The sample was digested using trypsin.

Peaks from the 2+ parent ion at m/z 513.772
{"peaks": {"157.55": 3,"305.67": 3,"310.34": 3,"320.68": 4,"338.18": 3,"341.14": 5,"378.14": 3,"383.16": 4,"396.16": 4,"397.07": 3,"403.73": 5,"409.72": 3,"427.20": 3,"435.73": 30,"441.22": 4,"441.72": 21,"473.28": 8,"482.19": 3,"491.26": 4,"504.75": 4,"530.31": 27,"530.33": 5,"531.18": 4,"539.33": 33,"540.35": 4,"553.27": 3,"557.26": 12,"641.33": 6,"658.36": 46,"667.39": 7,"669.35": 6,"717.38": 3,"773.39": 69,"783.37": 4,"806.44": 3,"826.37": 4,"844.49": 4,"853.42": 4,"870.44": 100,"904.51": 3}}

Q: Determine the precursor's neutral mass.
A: 1025.529 Da; that is (m/z − 1.00728) times 2.

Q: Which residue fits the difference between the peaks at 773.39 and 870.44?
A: That is a gap of 97.05, so it matches proline (P) (residue mass 97.05).

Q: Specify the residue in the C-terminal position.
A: Arginine, i.e. R.

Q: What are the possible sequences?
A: (+57.02)-VPDQGAAGVR
Confidence: fairly high

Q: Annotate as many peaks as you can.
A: y5+ at 473.28, y6+ +G at 530.31, y7+ +Q at 658.36, y8+ +D at 773.39, y9+ +P at 870.44, y9++ at 435.73, y7-NH3+ at 641.33, y9-NH3+ at 853.42, int. PDQ at 341.14

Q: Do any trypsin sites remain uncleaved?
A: The peptide contains none.